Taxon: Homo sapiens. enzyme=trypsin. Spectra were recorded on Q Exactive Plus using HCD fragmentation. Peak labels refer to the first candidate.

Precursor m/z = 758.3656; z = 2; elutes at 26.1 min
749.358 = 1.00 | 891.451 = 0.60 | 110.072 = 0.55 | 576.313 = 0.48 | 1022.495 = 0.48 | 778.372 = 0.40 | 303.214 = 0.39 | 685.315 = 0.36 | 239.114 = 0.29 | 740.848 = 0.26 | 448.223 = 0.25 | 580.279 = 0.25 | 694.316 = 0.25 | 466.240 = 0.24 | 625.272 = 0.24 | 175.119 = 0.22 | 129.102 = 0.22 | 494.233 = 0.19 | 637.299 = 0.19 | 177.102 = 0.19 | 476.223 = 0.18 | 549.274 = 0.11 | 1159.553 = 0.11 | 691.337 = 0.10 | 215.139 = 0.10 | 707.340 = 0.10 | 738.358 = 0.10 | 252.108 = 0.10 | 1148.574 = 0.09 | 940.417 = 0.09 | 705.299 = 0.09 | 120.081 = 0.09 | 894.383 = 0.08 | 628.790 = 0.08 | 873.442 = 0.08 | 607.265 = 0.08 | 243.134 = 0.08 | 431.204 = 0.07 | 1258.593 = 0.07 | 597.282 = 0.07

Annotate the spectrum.
303.214: y2, 576.313: y5, 691.337: y6, 778.372: y7, 891.451: y8, 1022.495: y9, 1159.553: y10, 580.279: y10 2+, 637.299: y11 2+, 243.134: b2, 494.233: b4, 625.272: b5, 738.358: b6, 940.417: b8, 607.265: b11 2+, 685.315: b12 2+, 129.102: y1-H2O, 873.442: y8-H2O, 628.790: y11-NH3 2+, 476.223: b4-H2O, 215.139: a2, 466.240: a4, 597.282: a5, 749.358: precursor-H2O 2+, 252.108: int. NH, 110.072: H immonium

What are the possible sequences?
ELNHMLSDTGN(deam)RK
Certainty: near certain, 98%

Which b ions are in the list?
b2, b4, b5, b6, b8, b11 and b12.

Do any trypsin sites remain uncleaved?
The enzyme failed to cut after R12, giving a count of 1.